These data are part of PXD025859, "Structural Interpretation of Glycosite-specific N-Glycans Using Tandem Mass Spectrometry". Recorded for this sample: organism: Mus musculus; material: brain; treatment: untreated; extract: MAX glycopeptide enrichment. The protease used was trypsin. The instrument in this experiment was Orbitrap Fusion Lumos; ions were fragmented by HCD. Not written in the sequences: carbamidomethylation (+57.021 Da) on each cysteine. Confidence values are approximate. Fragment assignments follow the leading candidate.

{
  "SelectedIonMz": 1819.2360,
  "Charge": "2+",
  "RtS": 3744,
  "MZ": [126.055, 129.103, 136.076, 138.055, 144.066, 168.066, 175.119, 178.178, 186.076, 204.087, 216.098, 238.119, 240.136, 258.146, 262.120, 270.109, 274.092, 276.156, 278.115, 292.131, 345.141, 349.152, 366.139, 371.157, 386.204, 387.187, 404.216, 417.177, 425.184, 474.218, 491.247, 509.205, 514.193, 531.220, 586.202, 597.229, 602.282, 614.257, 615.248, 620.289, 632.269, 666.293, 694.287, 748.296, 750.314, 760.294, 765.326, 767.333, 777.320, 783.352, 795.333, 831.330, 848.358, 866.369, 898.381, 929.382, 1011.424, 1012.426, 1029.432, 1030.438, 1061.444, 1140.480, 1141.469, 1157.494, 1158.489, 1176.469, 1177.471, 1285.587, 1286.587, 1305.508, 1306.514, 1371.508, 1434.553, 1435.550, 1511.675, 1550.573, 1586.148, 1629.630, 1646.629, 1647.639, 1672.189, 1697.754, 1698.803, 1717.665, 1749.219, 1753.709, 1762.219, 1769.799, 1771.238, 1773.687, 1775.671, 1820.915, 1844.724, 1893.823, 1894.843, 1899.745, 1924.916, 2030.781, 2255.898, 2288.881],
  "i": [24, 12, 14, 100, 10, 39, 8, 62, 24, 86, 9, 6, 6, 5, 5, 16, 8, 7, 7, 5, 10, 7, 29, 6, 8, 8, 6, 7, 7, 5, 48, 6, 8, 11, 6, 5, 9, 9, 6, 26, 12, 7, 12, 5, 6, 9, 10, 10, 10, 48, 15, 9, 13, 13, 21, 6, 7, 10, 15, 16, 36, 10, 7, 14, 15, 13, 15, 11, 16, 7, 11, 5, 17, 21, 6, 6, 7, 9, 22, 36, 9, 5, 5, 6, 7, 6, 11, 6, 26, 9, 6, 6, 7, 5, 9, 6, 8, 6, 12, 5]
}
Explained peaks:
* 276.156 = y2 +EK
* 404.216 = y3 +Q
* 491.247 = y4 +S
* 620.289 = y5 +E
* 783.352 = y6 +Y
* 898.381 = y7 +D
* 1061.444 = y8 +Y
* 1176.469 = y9 +D
* 1305.508 = y10 +E
* 1434.553 = y11 +E
* 1646.629 = y13 +PD
* 371.157 = b4
* 632.269 = b6 +FN
* 795.333 = b7 +Y
* 866.369 = b8 +A
* 1029.432 = b9 +Y
* 1157.494 = b10 +Q
* 1285.587 = b11 +K
* 1511.675 = b13 +PE
* 129.103 = y1-H2O
* 258.146 = y2-H2O
* 386.204 = y3-H2O
* 387.187 = y3-NH3
* 474.218 = y4-NH3
* 602.282 = y5-H2O
* 238.119 = b3-H2O
* 614.257 = b6-H2O
* 615.248 = b6-NH3
* 777.320 = b7-H2O
* 848.358 = b8-H2O
* 1011.424 = b9-H2O
* 767.333 = a7
* 270.109 = PGD internal
* 345.141 = ESQ internal
* 349.152 = NYA internal
* 417.177 = PGDF internal
* 425.184 = FNY internal
* 531.220 = PGDFN internal
* 586.202 = PDEED internal
* 694.287 = PGDFNY internal
* 136.076 = imm Y
* 1030.438 = b9 isotope
* 1158.489 = b10 isotope
* 1177.471 = y9 isotope
* 1286.587 = b11 isotope
* 1306.514 = y10 isotope
* 1435.550 = y11 isotope
* 1647.639 = y13 isotope
ID: TPGDFNYAYQKPENAAGS(ph)PDEEDYDYESQEK (99%)
Modified residues: phosphorylation on S18 | Calculated mass: 3636.4366 Da | From protein: Microtubule-associated protein 1B (Map1b, P14873) | Residues: 1860-1890 | Neutral mass: 3636.457 Da